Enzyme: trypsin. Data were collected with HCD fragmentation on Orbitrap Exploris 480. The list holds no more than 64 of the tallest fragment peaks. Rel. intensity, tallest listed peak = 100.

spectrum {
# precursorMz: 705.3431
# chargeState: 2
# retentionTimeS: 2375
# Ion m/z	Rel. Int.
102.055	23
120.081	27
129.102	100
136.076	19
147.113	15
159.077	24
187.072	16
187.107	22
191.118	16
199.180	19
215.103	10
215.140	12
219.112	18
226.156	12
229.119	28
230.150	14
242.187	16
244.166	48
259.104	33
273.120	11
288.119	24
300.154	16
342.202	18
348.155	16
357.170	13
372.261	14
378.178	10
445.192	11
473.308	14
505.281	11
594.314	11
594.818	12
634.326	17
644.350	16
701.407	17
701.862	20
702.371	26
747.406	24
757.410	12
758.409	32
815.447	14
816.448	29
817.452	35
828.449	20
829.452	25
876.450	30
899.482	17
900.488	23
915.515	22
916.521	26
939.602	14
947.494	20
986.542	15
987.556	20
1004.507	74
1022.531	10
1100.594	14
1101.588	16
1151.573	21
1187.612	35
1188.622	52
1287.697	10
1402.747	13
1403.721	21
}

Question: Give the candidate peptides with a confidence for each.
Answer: SGNFGAEIENLMK
Confidence: 0.99

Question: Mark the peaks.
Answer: y1-H2O+ at 129.102, y9+ at 1004.507, b3+ at 259.104, y7+ at 876.450, F immonium at 120.081, y6+ at 747.406, E immonium at 102.055, y10+ at 1151.573, y8+ at 947.494, y5+ at 634.326, y1+ at 147.113, y4+ at 505.281
Probably co-isolated: LKIDETGAATGEIIDVSNAVDDLTKPK (4+, m/z 704.13): b2+ at 242.187, y2+ at 244.166, y3+ at 372.261, y4+ at 473.308, b7+ at 757.410, y7+ at 816.448, b8+ at 828.449, b9+ at 899.482, y8+ at 915.515, y10+ at 1100.594